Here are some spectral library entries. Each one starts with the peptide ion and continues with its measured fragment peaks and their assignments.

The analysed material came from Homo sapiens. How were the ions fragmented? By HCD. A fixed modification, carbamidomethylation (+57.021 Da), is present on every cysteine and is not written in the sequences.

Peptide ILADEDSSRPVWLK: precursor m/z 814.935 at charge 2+
mass=120.080;height=56
mass=129.102;height=306 <y1-H2O>
mass=130.065;height=90
mass=130.086;height=242 <y1-NH3>
mass=147.112;height=409 <y1>
mass=159.091;height=246 <Imm-W>
mass=175.119;height=67
mass=199.180;height=999 <a2>
mass=227.102;height=58
mass=227.175;height=629 <b2>
mass=260.196;height=250 <y2>
mass=272.173;height=91
mass=298.209;height=76 <b3>
mass=340.187;height=87
mass=446.275;height=122 <y3>
mass=608.821;height=99 <y10 2+>
mass=609.315;height=68
mass=642.401;height=99 <y5>
mass=666.329;height=102 <y11 2+>
mass=701.849;height=261 <y12 2+>
mass=758.390;height=216 <y13 2+>
mass=956.483;height=86
mass=957.430;height=79
mass=972.567;height=204 <y8>
mass=976.490;height=74
mass=987.472;height=100 <b9>
mass=1070.520;height=71
mass=1087.583;height=169 <y9>
mass=1143.511;height=85
mass=1155.588;height=87
mass=1183.586;height=146 <b11>
mass=1184.604;height=74
mass=1216.631;height=163 <y10>
mass=1256.578;height=97
mass=1331.658;height=213 <y11>
mass=1341.676;height=79 <a12>
mass=1369.681;height=149 <b12>
mass=1402.696;height=487 <y12>
mass=1482.760;height=90 <b13>
mass=1515.777;height=58 <y13>
Confidence in the match: almost certain